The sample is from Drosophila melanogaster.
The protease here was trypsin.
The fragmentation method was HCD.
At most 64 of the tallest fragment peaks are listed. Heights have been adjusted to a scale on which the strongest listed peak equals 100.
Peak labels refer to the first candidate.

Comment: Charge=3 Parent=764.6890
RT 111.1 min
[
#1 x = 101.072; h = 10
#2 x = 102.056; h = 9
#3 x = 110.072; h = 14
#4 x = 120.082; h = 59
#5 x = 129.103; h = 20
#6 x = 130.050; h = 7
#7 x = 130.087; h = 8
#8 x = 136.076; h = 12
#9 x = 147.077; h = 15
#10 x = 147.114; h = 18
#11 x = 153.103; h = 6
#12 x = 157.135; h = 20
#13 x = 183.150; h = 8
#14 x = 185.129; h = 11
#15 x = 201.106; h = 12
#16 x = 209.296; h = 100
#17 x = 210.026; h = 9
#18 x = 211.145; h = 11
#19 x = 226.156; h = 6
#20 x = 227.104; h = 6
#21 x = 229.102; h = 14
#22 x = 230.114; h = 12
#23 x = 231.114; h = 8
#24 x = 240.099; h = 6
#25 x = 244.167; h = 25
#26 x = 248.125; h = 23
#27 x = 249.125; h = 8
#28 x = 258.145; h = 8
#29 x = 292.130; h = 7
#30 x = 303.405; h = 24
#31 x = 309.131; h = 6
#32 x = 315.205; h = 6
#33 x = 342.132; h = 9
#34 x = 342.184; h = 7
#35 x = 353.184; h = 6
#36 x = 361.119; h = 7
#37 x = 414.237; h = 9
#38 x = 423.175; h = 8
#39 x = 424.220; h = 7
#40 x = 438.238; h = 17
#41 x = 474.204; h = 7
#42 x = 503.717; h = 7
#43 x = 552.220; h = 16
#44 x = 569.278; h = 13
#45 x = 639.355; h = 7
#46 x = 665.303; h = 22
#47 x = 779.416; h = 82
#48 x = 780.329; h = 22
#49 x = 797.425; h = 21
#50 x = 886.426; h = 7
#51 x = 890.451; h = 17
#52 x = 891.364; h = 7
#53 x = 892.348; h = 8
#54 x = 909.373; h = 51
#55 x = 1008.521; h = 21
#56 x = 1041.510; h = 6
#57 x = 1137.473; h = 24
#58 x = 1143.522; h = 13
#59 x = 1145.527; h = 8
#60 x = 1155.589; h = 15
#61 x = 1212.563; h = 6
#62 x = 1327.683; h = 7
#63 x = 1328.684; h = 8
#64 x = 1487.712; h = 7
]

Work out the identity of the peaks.
147.114 y1, 438.238 y3, 569.278 y4, 779.416 y6, 1008.521 y8, 1155.589 y9, 309.131 b3, 423.175 b4, 552.220 b5, 665.303 b6, 780.329 b7, 909.373 b8, 503.717 b9^2+, 1137.473 b10, 129.103 y1-18, 130.087 y1-17, 258.145 y2-17, 890.451 y7-17, 891.364 b8-18, 892.348 b8-17, 183.150 int(PL-28), 201.106 int(PM-28), 211.145 int(PL), 227.104 int(EP), 229.102 int(PM), 230.114 int(TQ), 231.114 int(FT-18), 249.125 int(FT), 292.130 int(YQ), 342.132 int(DEP), 342.184 int(PLM), 101.072 immonium Q, 102.056 immonium E, 110.072 immonium H, 120.082 immonium F, 136.076 immonium Y

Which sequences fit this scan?
NGHNEIDEPMFTQPLMYQK
P(correct): 0.99

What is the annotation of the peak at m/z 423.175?
m/z 423.175 is b4: the first 4 residues (NGHN), charge 1+.